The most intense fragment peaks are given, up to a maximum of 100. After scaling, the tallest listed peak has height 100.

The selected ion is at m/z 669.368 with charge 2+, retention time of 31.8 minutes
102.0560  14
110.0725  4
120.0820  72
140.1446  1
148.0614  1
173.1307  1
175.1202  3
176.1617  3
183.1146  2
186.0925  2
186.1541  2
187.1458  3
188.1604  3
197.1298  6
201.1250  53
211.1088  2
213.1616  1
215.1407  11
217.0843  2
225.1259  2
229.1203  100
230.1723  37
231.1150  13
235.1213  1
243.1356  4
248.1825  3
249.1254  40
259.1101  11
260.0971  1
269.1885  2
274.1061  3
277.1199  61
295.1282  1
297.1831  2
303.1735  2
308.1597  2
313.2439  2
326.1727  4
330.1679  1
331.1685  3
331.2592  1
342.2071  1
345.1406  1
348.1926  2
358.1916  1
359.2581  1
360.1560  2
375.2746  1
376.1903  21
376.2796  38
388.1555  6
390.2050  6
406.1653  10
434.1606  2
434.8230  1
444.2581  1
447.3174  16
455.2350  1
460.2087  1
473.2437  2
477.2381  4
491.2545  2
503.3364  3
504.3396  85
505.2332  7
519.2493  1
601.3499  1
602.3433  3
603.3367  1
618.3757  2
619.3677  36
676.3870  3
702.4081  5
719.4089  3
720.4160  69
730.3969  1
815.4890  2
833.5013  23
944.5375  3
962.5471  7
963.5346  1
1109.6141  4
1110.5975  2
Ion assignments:
  102.0560 Imm-E
  120.0820 Imm-F
  187.1458 int IT-CO
  197.1298 int IT-H2O
  201.1250 a2
  211.1088 b2-H2O
  215.1407 int IT
  217.0843 int TD
  225.1259 int EI-H2O
  229.1203 b2
  230.1723 cleaved tag
  243.1356 int EI
  249.1254 int EF-CO
  259.1101 int EF-H2O
  274.1061 int TDG
  277.1199 int EF
  330.1679 int ITD
  348.1926 a3
  376.1903 b3
  376.2796 y1
  388.1555 int EFE-H2O
  390.2050 int FEI
  406.1653 int EFE
  447.3174 y2
  477.2381 a4
  491.2545 int FEIT
  504.3396 y3
  505.2332 b4
  519.2493 int EFEI
  602.3433 y4-NH3
  619.3677 y4
  702.4081 y5-H2O
  720.4160 y5
  815.4890 y6-H2O
  833.5013 y6
  944.5375 y7-H2O
  962.5471 y7
  1109.6141 y8
Suggested sequence: VEFEITDGAK[TMT6plex]
Confidence in the match: confident, 99%
Modified residues: a TMT 6/10/11-plex tag on K10 | Molecular formula: C57[13C]4H97N12[15N]O20 | Calculated mass: 1336.7077 Da | Matched intensity: 89% | Backbone bonds with an ion: 8 of 9 | Precursor neutral mass: 1336.721 Da | Order not shown by the fragments: V1-E2

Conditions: TMT-labelled peptides; LC-MS/MS with Top10 HCD, isolation window 2, stepped collision energy 45, 60 min gradient. Cleavage enzyme: trypsin. Fragment ions were generated by HCD.